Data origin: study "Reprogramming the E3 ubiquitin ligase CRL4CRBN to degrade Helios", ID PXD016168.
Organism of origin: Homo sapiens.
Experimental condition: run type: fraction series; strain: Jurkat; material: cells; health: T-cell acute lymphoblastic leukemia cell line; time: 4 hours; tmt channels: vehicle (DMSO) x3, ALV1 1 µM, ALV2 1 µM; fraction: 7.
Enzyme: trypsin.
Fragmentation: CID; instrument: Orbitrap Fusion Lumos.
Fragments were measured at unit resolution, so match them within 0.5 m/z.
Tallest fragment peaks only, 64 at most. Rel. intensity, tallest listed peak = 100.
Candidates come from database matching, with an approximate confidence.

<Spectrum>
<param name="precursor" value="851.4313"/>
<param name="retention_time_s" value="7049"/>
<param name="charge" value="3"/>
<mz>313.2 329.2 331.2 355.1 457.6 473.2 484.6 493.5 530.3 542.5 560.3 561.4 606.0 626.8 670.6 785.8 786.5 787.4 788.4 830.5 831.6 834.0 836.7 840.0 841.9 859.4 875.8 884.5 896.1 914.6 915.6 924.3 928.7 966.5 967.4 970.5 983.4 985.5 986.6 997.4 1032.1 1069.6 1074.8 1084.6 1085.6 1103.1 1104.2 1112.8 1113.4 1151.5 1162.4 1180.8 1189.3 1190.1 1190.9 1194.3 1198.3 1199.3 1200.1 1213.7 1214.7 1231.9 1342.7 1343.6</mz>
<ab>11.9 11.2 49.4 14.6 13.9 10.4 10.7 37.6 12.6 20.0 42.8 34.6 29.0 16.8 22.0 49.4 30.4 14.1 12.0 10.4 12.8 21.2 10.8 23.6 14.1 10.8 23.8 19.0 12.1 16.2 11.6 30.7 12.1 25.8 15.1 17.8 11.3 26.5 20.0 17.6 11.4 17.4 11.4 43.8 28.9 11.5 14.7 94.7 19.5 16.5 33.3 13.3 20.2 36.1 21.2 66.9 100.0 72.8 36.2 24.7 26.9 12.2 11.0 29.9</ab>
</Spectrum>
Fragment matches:
ion	m/z
y2	331.2
y8	983.4
y10++	606.0
y11++	670.6
y20++	1112.8
b1	329.2
b3	473.2
b4	560.3
b6	786.5
b7	914.6
b8	985.5
b9	1084.6
b10	1213.7
b11	1342.7
b13++	785.8
y2-H2O	313.2
y8-NH3	966.5
b20-H2O++	1180.8
b17++ or y17++	997.4
b6 isotope	787.4
b7 isotope	915.6
y8-NH3 isotope	967.4
b8 isotope	986.6
b9 isotope	1085.6
Top candidate: [TMT6plex]-VSGSPEQAVEENLSSYSLDRR
Probability: 0.99
Lower-ranked matches: none found
Mods: a TMT 6/10/11-plex tag on the N-terminus
Molecular formula: C104[13C]4H175N30[15N]O40
Calculated mass: 2551.2717 Da
Precursor mass error: +0.1 ppm
Share of listed intensity explained: 40%
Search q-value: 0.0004
From protein: Transforming acidic coiled-coil-containing protein 3 (TACC3, Q9Y6A5)
Residues: 174-194
Taxon: Homo sapiens
Stretches of unproven order: S2-G3, P5-E6, N12-L13, S14-D19